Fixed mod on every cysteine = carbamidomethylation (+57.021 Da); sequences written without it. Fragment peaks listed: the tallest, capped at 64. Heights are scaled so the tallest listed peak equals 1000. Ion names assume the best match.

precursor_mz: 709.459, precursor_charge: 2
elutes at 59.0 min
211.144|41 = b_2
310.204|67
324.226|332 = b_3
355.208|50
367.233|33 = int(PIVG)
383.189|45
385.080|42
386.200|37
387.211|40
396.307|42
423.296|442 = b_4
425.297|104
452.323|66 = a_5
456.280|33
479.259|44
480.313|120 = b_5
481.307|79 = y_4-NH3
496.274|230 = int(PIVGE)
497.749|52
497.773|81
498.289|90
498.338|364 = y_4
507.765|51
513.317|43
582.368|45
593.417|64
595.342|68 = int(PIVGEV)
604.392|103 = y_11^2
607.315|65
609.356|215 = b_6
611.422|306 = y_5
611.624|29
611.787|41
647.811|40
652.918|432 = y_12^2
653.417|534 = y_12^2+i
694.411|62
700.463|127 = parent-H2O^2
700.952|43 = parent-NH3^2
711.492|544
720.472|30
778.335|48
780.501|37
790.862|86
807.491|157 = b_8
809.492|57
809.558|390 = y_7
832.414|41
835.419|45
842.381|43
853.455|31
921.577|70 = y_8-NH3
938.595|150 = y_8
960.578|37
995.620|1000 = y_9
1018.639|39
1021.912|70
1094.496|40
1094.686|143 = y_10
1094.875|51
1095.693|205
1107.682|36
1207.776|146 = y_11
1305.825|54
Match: LPIVGEVVLPILR
P(correct): 99%
Bonds covered: 8 of 12
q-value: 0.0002
Protein match: Tail terminator (18, Q9B0A3)
Precursor neutral mass: 1416.903 Da
Order not fixed by the main ion series: P10-R13

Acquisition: Sample source (organism): Mycobacterium phage Bxb1. Protease for the digest: trypsin. The instrument in this experiment was timsTOF Pro 2.